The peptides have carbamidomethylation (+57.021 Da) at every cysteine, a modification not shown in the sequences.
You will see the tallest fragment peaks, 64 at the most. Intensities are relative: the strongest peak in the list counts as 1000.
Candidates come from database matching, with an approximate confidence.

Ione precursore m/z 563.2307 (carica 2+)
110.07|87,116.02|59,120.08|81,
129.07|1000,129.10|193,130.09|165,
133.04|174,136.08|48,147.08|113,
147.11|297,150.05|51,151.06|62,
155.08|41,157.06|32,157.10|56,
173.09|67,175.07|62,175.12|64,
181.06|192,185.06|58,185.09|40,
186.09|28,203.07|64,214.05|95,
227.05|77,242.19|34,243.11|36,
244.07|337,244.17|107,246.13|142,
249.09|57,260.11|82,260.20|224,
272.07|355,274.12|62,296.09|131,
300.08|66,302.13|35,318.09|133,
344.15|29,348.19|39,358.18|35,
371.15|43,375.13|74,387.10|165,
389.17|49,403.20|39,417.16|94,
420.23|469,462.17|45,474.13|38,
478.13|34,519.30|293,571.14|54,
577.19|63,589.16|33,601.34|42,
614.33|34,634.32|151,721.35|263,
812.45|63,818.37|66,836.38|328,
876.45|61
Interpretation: ECDSDVCLK, 0.99
Molecular formula: C43H72N12O19S2; Calculated monoisotopic mass: 1124.4478 Da; Precursor mass error: -0.9 ppm; Precursor neutral mass: 1124.447 Da
Explained peaks:
129.10 y1-18
130.09 y1-17
133.04 immonium C(cam)
147.11 y1
242.19 y2-18
260.20 y2
272.07 b2-18
300.08 internal DSD-18
302.13 internal SDV
318.09 internal DSD
375.13 internal DVC
387.10 b3-18
403.20 y3-17
417.16 internal DSDV
420.23 y3
462.17 internal SDVC
474.13 b4-18
478.13 internal CDSD
519.30 y4
589.16 b5-18
634.32 y5
721.35 y6
818.37 y7-18
836.38 y7

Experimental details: Species listed for the study: Spodoptera frugiperda and Trichoplusia ni. Conditions of this sample: strain: Sf21; material: cells; extract: tryptic peptides, high pH reversed-phase prefractionated; method: MaxQuant Andromeda peak list, HCD FTMS. Digestion: trypsin. Peaks come from MaxQuant's processed lists, in which most multiply charged fragments are given as 1+.